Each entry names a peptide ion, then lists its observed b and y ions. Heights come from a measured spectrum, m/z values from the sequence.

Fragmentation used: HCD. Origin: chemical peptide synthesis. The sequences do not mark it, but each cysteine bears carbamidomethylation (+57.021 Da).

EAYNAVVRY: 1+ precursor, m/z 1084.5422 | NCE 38
201.087 : 38 b(2); 338.182 : 13 y(2); 364.150 : 25 b(3); 437.251 : 13 y(3)
478.193 : 30 b(4); 536.319 : 9 y(4); 549.230 : 100 b(5); 607.356 : 10 y(5)
648.299 : 16 b(6); 721.399 : 8 y(6); 903.468 : 38 b(8); 955.500 : 18 y(8)

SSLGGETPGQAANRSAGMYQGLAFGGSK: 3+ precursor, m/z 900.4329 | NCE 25
147.113 : 1 y(1); 175.071 : 5 b(2); 234.145 : 1 y(2); 288.155 : 2 b(3)
291.166 : 2 y(3); 345.177 : 4 b(4); 348.188 : 7 y(4); 402.198 : 1 b(5)
495.256 : 7 y(5); 531.241 : 3 b(6); 566.293 : 7 y(6); 632.289 : 6 b(7)
679.377 : 1 y(7); 736.399 : 7 y(8); 765.380 : 2 y(15)^2; 822.402 : 2 y(16)^2
857.920 : 5 y(17)^2; 864.457 : 2 y(9); 893.439 : 6 y(18)^2; 957.468 : 2 y(19)^2
985.979 : 6 y(20)^2; 1027.521 : 7 y(10); 1034.505 : 100 y(21)^2; 1085.029 : 34 y(22)^2
1149.550 : 10 y(23)^2; 1158.561 : 1 y(11); 1178.061 : 18 y(24)^2; 1206.572 : 35 y(25)^2
1215.583 : 4 y(12); 1263.114 : 4 y(26)^2; 1286.620 : 1 y(13)

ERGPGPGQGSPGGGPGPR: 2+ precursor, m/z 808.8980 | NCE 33
175.119 : 3 y(1); 272.172 : 2 y(2); 286.151 : 25 b(2); 343.172 : 10 b(3)
426.246 : 9 y(4); 483.267 : 2 y(5); 497.247 : 4 b(5); 560.778 : 9 y(13)^2
589.289 : 3 y(14)^2; 637.815 : 29 y(15)^2; 651.321 : 3 b(7); 666.326 : 34 y(16)^2
694.363 : 33 y(8); 744.377 : 100 y(17)^2; 779.379 : 11 b(8); 781.395 : 3 y(9)
836.401 : 3 b(9); 838.417 : 27 y(10); 923.433 : 20 b(10); 966.475 : 10 y(11)
1023.497 : 3 y(12); 1120.549 : 12 y(13); 1134.529 : 6 b(13); 1177.571 : 8 y(14)
1191.550 : 20 b(14); 1274.624 : 9 y(15); 1331.645 : 24 y(16); 1345.624 : 10 b(16)

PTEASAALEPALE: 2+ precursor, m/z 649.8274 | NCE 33
148.060 : 46 y(1); 199.108 : 10 b(2); 261.145 : 84 y(2); 328.150 : 21 b(3)
332.182 : 7 y(3); 399.187 : 40 b(4); 429.234 : 100 y(4); 486.219 : 14 b(5)
557.257 : 17 b(6); 558.277 : 11 y(5); 628.294 : 55 b(7); 671.361 : 1 y(6)
741.378 : 30 b(8); 870.420 : 60 b(9); 967.473 : 4 b(10); 1038.510 : 17 b(11)
1151.594 : 1 b(12)

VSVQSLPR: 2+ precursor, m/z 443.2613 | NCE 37
175.119 : 16 y(1); 187.108 : 34 b(2); 272.172 : 43 y(2); 286.176 : 1 b(3)
300.677 : 1 y(5)^2; 350.211 : 1 y(6)^2; 385.256 : 13 y(3); 472.288 : 95 y(4)
600.346 : 100 y(5); 699.415 : 46 y(6); 786.447 : 70 y(7)

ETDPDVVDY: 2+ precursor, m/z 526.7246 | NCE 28
182.081 : 100 y(1); 297.108 : 48 y(2); 346.124 : 3 b(3); 396.177 : 2 y(3)
495.245 : 6 y(4); 558.204 : 5 b(5); 657.273 : 33 b(6); 756.341 : 14 b(7)

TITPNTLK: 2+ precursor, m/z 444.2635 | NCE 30
147.113 : 12 y(1); 215.139 : 45 b(2); 260.197 : 3 y(2); 286.674 : 3 y(5)^2
316.187 : 7 b(3); 337.198 : 8 y(6)^2; 361.245 : 5 y(3); 475.287 : 4 y(4)
527.282 : 5 b(5); 572.340 : 32 y(5); 673.388 : 100 y(6); 786.472 : 2 y(7)

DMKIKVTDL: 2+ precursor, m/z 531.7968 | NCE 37
132.102 : 100 y(1); 247.129 : 28 y(2); 375.170 : 14 b(3); 466.250 : 11 b(8)^2
488.254 : 29 b(4); 575.340 : 47 y(5); 616.349 : 6 b(5); 688.424 : 33 y(6)
715.417 : 10 b(6); 816.519 : 21 y(7)

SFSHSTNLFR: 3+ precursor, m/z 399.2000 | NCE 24
161.597 : 1 y(2)^2; 175.119 : 14 y(1); 218.139 : 5 y(3)^2; 230.103 : 2 b(4)^2
235.108 : 12 b(2); 273.619 : 1 b(5)^2; 275.161 : 1 y(4)^2; 322.187 : 64 y(2)
324.143 : 1 b(6)^2; 369.201 : 1 y(6)^2; 381.164 : 2 b(7)^2; 435.271 : 42 y(3)
437.730 : 37 y(7)^2; 459.199 : 5 b(4); 481.246 : 100 y(8)^2; 546.231 : 2 b(5)
549.314 : 27 y(4); 554.780 : 38 y(9)^2; 647.278 : 5 b(6); 650.362 : 16 y(5)
737.394 : 58 y(6); 761.321 : 15 b(7); 874.453 : 2 y(7)

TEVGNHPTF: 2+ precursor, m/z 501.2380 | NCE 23
166.086 : 4 y(1); 231.098 : 100 b(2); 267.134 : 1 y(2); 319.648 : 1 b(6)^2
330.166 : 13 b(3); 336.659 : 1 y(6)^2; 364.187 : 8 y(3); 368.175 : 1 b(7)^2
386.193 : 13 y(7)^2; 387.187 : 1 b(4); 418.698 : 5 b(8)^2; 450.714 : 3 y(8)^2
501.230 : 89 b(5); 501.246 : 89 y(4); 615.289 : 3 y(5); 638.289 : 4 b(6)
672.310 : 39 y(6); 735.342 : 1 b(7); 771.378 : 85 y(7); 836.390 : 2 b(8)
900.421 : 3 y(8)

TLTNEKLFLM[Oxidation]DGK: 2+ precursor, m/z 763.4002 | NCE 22
204.134 : 52 y(2); 215.139 : 34 b(2); 316.187 : 17 b(3); 319.161 : 14 y(3)
466.197 : 26 y(4); 559.272 : 14 b(5); 656.334 : 100 y(11)^2; 726.349 : 21 y(6)
800.451 : 24 b(7); 839.433 : 29 y(7); 967.528 : 17 y(8); 1311.661 : 18 y(11)
1322.666 : 41 b(11)